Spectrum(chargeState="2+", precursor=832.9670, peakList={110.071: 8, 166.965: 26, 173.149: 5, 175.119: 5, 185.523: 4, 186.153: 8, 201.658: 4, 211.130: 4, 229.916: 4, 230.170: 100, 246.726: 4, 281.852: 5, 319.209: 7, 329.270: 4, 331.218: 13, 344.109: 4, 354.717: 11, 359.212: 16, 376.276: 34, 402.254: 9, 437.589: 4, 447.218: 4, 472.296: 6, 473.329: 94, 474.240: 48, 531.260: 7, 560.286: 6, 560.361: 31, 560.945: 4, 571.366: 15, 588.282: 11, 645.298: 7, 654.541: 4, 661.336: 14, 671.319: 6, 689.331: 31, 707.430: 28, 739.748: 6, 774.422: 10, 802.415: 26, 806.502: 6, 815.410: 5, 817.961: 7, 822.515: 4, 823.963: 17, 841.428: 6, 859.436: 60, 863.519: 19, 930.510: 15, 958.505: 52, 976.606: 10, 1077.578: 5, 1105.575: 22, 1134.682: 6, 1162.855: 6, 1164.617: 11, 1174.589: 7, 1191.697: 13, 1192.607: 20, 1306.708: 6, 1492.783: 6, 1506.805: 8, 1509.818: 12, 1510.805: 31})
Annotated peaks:
intact tag: 230.17
y2: 473.33
b7: 859.44
b8: 958.51
b2: 474.24
y1: 376.28
y3: 560.36
b5: 689.33
y4: 707.43
b6: 802.42
b9: 1105.58
b10: 1192.61
y6: 863.52
p-H2O^2+: 823.96
b1: 359.21
a8: 930.51
a5: 661.34
y10: 1191.70
a1: 331.22
a10: 1164.62
b4: 588.28
a6: 774.42
y7: 976.61
b3: 531.26
b10-H2O: 1174.59
b5-H2O: 671.32
a4: 560.29
b7-H2O: 841.43
y5: 806.50
y9: 1134.68
a9: 1077.58
Leading candidate: [+229.1629]-EDGGTLGVFSPK[+229.1629], 99%
Modified residues: a TMT 6/10/11-plex tag on the N-terminus and a TMT 6/10/11-plex tag on K12
Molecular formula: C69[13C]8H123N15[15N]2O23
Share of listed intensity explained: 75%
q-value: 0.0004
Measured neutral mass: 1663.919 Da
Order not shown by the fragments: none

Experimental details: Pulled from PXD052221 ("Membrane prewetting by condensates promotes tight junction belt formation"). Taxon: Canis lupus familiaris. Digest: trypsin. For these measurements the instrument was Orbitrap Fusion Lumos.